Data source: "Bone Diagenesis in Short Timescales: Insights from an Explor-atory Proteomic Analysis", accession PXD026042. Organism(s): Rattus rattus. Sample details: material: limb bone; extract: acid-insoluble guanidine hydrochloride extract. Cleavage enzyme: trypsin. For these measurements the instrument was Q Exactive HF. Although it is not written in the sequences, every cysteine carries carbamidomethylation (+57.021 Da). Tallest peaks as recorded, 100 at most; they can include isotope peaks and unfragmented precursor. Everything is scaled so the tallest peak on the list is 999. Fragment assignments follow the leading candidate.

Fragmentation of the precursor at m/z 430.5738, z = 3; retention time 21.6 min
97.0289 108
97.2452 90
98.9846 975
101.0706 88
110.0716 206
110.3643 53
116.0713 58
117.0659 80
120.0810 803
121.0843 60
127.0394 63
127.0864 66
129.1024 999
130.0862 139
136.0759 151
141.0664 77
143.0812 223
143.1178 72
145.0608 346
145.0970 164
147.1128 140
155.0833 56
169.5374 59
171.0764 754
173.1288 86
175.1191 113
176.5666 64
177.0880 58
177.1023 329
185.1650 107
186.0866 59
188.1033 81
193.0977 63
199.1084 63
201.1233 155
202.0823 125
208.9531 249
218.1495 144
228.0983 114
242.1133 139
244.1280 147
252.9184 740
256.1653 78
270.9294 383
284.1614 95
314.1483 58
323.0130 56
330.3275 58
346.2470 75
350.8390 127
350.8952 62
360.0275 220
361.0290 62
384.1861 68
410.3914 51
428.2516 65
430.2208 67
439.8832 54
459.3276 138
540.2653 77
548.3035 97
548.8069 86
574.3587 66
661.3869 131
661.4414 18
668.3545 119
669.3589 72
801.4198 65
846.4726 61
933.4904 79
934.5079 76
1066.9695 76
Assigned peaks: 147.1128 y1 +K | 218.1495 y2 +A | 346.2470 y3 +K | 459.3276 y4 +L | 574.3587 y5 +D | 661.3869 y6 +S | 846.4726 y9 +GGA | 933.4904 y10 +S | 145.0608 b2 +SG | 244.1280 b3 +V | 129.1024 y1-H2O | 130.0862 y1-NH3 | 201.1233 y2-NH3 | 117.0659 a2
Plausible peptides:
#1 SGVISGGASDLKAK [secure, 99%]
Mods: none
Molecular formula: C54H96N16O20
Calculated monoisotopic mass: 1288.6987 Da
Intensity explained: 24%
Observed mass: 1288.700 Da